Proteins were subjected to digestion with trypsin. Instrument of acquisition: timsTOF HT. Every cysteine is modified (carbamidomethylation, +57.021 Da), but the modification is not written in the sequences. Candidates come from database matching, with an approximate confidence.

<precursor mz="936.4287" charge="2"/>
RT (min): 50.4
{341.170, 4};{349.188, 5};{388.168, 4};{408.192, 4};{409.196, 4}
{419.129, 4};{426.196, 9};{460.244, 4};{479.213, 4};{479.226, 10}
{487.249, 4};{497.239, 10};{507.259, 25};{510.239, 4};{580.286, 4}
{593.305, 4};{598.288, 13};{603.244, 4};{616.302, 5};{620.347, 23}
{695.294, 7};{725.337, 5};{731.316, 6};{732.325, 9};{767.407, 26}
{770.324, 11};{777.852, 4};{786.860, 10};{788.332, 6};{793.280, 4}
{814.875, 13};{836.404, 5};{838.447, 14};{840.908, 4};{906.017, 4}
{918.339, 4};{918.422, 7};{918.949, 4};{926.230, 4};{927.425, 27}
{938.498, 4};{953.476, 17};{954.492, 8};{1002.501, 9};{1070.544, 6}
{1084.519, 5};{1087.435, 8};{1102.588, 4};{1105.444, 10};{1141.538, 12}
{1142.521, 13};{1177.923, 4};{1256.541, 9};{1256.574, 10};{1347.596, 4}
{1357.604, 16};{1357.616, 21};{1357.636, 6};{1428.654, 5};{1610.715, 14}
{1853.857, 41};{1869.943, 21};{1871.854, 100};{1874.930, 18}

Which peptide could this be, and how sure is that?
Q(deam)IGGSATDGMDAFLGTMAK
Est. probability: 0.99
Competing matches: n/a

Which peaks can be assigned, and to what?
349.188 y3; 507.259 y5; 620.347 y6; 767.407 y7; 838.447 y8; 953.476 y9; 1084.519 y10; 1141.538 y11; 1256.574 y12; 1357.616 y13; 1428.654 y14; 786.860 y16²⁺; 616.302 b7; 731.316 b8; 788.332 b9; 1105.444 b12; 777.852 y16-H2O²⁺; 426.196 b5-H2O; 497.239 b6-H2O; 598.288 b7-H2O; 770.324 b9-H2O; 1087.435 b12-H2O; 1347.596 b14-H2O; 927.425 prec-H2O²⁺; 1871.854 prec